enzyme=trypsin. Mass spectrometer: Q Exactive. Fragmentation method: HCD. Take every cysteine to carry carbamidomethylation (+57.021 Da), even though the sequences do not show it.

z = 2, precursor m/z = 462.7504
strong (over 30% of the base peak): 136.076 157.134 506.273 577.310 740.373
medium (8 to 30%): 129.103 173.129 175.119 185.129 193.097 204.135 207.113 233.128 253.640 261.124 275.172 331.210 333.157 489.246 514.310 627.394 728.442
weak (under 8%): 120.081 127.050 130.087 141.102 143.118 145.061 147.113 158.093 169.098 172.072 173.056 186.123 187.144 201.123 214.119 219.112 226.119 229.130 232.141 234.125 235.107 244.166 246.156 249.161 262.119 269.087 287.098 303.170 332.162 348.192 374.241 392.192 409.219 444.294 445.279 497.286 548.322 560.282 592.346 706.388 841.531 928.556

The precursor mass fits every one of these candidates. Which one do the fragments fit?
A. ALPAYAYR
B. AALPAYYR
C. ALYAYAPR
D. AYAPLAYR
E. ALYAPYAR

Answer E: ALYAPYAR.

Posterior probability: 0.99
Assignments:
m/z 136.076: imm(Y)
m/z 141.102: internal AP-CO
m/z 157.134: a_2
m/z 158.093: y_1-NH3
m/z 169.098: internal AP
m/z 175.119: y_1
m/z 185.129: b_2
m/z 207.113: internal YA-CO
m/z 229.130: y_2-NH3
m/z 233.128: internal PY-CO
m/z 235.107: internal YA
m/z 246.156: y_2
m/z 253.640: y_4²⁺
m/z 261.124: internal PY
m/z 332.162: internal YAP
m/z 348.192: b_3
m/z 392.192: y_3-NH3
m/z 409.219: y_3
m/z 489.246: y_4-NH3
m/z 506.273: y_4
m/z 560.282: y_5-NH3
m/z 577.310: y_5
m/z 740.373: y_6
Probable co-eluting peptide: DGNVASITLNRPK (3+), giving y_1 147.113, b_2 173.056, y_2 244.166, b_3 287.098, y_4 514.310, y_5 627.394, y_6 728.442, y_7 841.531, y_8 928.556